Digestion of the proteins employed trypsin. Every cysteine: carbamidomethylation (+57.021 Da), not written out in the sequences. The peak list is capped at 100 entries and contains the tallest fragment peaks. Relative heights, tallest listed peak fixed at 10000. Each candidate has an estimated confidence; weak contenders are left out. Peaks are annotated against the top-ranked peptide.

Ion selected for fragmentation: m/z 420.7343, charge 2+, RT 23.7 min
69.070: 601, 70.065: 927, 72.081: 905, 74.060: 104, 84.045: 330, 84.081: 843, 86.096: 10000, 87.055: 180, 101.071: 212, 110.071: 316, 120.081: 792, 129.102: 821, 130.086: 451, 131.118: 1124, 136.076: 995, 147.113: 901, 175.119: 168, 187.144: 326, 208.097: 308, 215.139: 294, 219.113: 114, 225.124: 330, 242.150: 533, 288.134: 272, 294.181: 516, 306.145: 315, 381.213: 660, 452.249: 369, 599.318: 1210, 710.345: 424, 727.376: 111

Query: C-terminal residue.
K (lysine).

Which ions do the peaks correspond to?
147.113,y_1+
294.181,y_2+
381.213,y_3+
452.249,y_4+
599.318,y_5+
727.376,y_6+
242.150,b_2+
129.102,y_1-H2O+
130.086,y_1-NH3+
710.345,y_6-NH3+
225.124,b_2-NH3+
219.113,int(FA)
288.134,int(FAS-H2O)
306.145,int(FAS)
84.045,Imm-Q-NH3
84.081,Imm-K-NH3
86.096,Imm-L/I
101.071,Imm-Q
120.081,Imm-F

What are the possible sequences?
IQFASFK, 0.99

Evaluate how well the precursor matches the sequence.
Calculated m/z 420.7343 implies an error of -0.1 ppm.

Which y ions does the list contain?
y1, y2, y3, y4, y5 and y6.

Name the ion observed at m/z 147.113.
m/z 147.113 is labelled y_1+, which refers to the last residue (K), charge 1+.

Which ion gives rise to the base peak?
The peak at m/z 86.096 is Imm-L/I: the immonium ion of leucine or isoleucine.